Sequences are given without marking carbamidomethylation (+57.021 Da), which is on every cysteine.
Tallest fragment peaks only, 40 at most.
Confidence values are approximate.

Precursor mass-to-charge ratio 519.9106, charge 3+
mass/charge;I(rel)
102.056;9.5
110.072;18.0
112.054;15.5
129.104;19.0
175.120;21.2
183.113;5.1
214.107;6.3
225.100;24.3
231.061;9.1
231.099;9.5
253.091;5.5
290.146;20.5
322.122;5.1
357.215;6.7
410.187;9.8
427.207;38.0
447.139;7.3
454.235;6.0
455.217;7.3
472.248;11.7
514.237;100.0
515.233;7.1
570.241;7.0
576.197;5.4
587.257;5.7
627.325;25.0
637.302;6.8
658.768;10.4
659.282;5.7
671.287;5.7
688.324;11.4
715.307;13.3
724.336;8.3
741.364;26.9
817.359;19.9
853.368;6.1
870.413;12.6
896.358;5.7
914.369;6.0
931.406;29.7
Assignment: KLDDDTENLSHDR
Posterior probability: 99%
Competing matches: none in contention
Chemical formula: C62H100N20O27 | Precursor error: +2.1 ppm | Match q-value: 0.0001 | Protein: Multiprotein-bridging factor 1b (MBF1B, Q9LXT3) | Stretches of unproven order: none
Identified fragments:
| m/z | ion |
|---|---|
| 102.056 | E immonium |
| 110.072 | H immonium |
| 175.120 | y1 |
| 214.107 | y3^2 |
| 225.100 | SH internal |
| 231.061 | DD internal |
| 231.099 | TE internal |
| 253.091 | HD internal |
| 290.146 | y2 |
| 357.215 | b3 |
| 410.187 | y3-NH3 |
| 427.207 | y3 |
| 447.139 | DDDT internal |
| 454.235 | b4-H2O |
| 455.217 | b4-NH3 |
| 472.248 | b4 |
| 514.237 | y4 |
| 515.233 | y4+i |
| 570.241 | b5-NH3 |
| 587.257 | b5 |
| 627.325 | y5 |
| 658.768 | y11^2 |
| 671.287 | b6-NH3 |
| 688.324 | b6 |
| 715.307 | y12^2 |
| 724.336 | y6-NH3 |
| 741.364 | y6 |
| 817.359 | b7 |
| 853.368 | y7-NH3 |
| 870.413 | y7 |
| 914.369 | b8-NH3 |
| 931.406 | b8 |

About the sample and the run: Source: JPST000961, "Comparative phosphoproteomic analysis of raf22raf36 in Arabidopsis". Sample source (organism): Arabidopsis thaliana. The study examines how the Raf-like kinases Raf36 and Raf22, which act downstream of SnRK2 kinases, shape abscisic acid (ABA) signalling in Arabidopsis. Phosphoproteomes of wild-type and raf22raf36-1 double mutant plants were compared to find proteins phosphorylated downstream of these kinases. The digest was prepared with trypsin. Tandem mass spectra were obtained on TripleTOF 5600.